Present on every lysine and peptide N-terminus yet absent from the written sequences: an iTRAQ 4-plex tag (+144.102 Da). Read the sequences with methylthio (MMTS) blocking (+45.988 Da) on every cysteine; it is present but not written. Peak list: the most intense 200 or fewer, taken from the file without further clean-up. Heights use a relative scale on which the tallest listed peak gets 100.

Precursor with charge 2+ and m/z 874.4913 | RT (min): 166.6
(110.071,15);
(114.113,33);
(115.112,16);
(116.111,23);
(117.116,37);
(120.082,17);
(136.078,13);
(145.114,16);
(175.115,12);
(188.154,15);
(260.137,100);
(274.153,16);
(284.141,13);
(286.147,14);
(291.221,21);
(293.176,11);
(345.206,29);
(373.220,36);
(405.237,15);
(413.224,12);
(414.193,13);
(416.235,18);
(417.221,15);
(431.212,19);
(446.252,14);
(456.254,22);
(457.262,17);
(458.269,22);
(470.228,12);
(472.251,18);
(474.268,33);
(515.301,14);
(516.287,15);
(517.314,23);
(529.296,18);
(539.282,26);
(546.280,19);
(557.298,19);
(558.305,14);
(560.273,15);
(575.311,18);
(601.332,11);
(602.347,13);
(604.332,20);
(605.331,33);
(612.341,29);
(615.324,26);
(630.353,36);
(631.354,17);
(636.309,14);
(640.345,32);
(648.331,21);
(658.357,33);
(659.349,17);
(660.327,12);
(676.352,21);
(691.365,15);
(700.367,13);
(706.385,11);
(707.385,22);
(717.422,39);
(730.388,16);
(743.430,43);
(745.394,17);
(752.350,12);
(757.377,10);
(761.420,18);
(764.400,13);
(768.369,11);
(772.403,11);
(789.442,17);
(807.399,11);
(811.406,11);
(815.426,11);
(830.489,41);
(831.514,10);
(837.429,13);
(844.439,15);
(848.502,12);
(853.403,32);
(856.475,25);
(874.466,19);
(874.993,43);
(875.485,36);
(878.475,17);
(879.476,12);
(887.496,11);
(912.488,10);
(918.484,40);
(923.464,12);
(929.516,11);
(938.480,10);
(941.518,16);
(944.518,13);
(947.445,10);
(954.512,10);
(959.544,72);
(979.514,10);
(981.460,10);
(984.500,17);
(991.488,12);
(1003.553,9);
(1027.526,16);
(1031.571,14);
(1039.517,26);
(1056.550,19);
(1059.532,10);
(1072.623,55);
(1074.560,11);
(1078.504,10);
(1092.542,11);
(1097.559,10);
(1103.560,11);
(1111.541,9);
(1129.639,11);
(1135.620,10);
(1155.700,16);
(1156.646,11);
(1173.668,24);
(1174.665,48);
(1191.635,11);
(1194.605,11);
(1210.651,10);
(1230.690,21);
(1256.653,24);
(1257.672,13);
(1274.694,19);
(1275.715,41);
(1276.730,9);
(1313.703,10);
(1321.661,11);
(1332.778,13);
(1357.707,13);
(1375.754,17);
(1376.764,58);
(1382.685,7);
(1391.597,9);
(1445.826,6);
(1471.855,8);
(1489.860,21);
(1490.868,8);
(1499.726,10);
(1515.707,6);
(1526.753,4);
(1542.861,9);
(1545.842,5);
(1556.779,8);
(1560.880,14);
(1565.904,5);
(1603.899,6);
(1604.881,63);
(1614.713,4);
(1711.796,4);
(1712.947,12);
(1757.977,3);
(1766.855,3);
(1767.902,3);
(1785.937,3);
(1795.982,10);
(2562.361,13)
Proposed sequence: DITTTLELLSTLGAR
Match probability: 0.99
Next best: nothing close
Modifications: only the fixed ones; Theoretical neutral mass: 1746.9849 Da; Precursor mass error: -9.6 ppm; Matched intensity: 30%; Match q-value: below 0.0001; Precursor neutral mass: 1746.968 Da
Annotated peaks: 175.115 y1+; 517.314 y5+; 604.332 y6+; 717.422 y7+; 830.489 y8+; 959.544 y9+; 1072.623 y10+; 1173.668 y11+; 1375.754 y13+; 260.137 b1+; 373.220 b2+; 474.268 b3+; 575.311 b4+; 676.352 b5+; 789.442 b6+; 918.484 b7+; 1031.571 b8+; 1445.826 b12+; 286.147 y3-NH3+; 941.518 y9-H2O+; 1156.646 y11-NH3+; 1471.855 y14-NH3+; 456.254 b3-H2O+; 557.298 b4-H2O+; 658.357 b5-H2O+; 457.262 internal TLEL; 114.113 reporter; 115.112 reporter; 116.111 reporter; 117.116 reporter; 558.305 b4-H2O+ isotope

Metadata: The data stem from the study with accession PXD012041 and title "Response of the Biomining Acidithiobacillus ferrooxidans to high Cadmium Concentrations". Taxonomy: Acidithiobacillus ferrooxidans ATCC 53993. Experimental condition: strain: ATCC 53993; material: cells; itraq mix: control (114), adapted to 100 mM CdSO4 (115), 60 min shock in 75 mM CdSO4 (116). Proteins were digested with trypsin. Tandem mass spectra were obtained on TripleTOF 5600.